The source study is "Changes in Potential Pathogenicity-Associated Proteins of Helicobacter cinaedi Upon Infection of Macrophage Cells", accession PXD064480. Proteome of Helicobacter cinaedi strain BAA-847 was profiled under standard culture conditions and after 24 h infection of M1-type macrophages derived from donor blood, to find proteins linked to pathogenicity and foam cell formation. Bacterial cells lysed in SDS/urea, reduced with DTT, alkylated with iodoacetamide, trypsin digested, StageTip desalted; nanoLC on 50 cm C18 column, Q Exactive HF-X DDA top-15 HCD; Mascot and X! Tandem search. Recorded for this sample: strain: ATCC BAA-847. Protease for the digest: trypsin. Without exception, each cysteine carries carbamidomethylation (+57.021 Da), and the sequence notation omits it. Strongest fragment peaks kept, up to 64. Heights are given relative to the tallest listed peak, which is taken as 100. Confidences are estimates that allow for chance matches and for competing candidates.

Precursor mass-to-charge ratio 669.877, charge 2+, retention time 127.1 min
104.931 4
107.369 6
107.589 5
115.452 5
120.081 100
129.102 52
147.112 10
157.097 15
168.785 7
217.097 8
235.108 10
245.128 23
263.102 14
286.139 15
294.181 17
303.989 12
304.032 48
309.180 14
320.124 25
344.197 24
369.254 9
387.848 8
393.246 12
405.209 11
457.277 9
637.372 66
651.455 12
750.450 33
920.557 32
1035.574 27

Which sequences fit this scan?
GVFDGILPFVFK (99%)

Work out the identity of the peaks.
- y1+, 147.112
- y2+, 294.181
- y3+, 393.246
- y5+, 637.372
- y6+, 750.450
- y8+, 920.557
- y9+, 1035.574
- b2+, 157.097
- a2+, 129.102
- int(FD-CO), 235.108
- int(PF), 245.128
- int(FD), 263.102
- int(DGI), 286.139
- int(FDG), 320.124
- int(PFV), 344.197
- int(LPFV), 457.277
- F immonium, 120.081

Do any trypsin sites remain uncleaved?
Zero missed sites.